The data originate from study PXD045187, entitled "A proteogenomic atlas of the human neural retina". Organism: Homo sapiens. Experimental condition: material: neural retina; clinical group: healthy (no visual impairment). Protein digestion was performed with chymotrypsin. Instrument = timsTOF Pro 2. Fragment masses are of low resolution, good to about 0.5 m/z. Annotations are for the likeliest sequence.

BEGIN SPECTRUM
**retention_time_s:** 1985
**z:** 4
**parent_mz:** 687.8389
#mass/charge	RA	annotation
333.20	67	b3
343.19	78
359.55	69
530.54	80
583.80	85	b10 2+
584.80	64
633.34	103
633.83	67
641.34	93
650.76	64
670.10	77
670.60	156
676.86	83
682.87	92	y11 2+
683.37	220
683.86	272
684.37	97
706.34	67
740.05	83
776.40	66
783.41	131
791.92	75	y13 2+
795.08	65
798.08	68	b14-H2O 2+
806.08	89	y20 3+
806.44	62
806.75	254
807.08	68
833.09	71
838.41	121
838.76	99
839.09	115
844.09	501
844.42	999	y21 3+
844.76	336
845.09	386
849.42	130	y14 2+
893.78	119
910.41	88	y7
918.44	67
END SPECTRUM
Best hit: AFNAEFKDKDFAIDIIKSTHDHW (confidence 90%)
Chemical formula: C127H182N32O37; Calculated mass: 2747.3344 Da; Error: -2.9 ppm; Intensity explained: 29%; Bonds covered: 6 of 22; From protein: Inorganic pyrophosphatase (PPA1, Q15181); Residues: 205-227; Neutral mass: 2747.326 Da